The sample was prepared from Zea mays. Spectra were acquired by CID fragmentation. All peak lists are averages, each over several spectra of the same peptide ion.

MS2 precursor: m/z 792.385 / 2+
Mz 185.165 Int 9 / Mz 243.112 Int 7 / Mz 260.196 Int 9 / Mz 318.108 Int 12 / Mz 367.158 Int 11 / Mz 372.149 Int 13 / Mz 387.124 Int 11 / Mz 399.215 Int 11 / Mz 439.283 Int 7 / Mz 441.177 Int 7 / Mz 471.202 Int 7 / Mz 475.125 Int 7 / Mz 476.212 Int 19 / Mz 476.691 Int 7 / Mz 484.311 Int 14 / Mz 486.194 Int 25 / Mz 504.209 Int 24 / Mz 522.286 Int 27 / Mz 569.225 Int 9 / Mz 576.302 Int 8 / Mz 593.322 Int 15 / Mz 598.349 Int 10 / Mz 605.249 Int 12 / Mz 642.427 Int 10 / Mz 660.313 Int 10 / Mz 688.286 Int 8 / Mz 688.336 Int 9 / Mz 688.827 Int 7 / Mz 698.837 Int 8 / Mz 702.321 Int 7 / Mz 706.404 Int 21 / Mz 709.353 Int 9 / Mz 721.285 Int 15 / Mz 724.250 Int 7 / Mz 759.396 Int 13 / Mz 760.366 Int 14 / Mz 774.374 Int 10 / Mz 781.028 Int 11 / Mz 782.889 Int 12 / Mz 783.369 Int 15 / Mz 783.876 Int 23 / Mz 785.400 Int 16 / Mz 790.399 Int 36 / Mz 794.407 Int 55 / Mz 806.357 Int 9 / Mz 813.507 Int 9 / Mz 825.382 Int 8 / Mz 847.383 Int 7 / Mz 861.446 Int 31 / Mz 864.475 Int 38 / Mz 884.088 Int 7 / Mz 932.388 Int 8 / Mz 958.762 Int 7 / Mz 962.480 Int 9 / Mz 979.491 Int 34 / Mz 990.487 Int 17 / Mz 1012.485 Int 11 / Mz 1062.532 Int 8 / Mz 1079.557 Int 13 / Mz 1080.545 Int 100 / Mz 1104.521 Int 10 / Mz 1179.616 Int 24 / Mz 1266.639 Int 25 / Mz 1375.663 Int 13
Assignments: 260.196: y2, 318.108: b3, 387.124: b4-H2O, 476.212: a5, 486.194: b5-H2O, 504.209: b5, 522.286: y4, 576.302: y5-NH3, 593.322: y5, 605.249: b6, 706.404: y6, 783.369: precursor-H2O 2+, 783.876: precursor-NH3 2+, 864.475: y8, 962.480: y9-NH3, 979.491: y9, 1062.532: y10-H2O, 1080.545: y10, 1179.616: y11, 1266.639: y12
Candidate: MGESVTDGTLAN[+0.9840]FLK (confident)
Mods: deamidation on N12
Molecular formula: C68H110N16O25S
Calculated monoisotopic mass: 1582.7549 Da
Bond coverage: 9 of 14
Order not shown by the fragments: M1-E3, G8-T9, N12-F13, L14-K15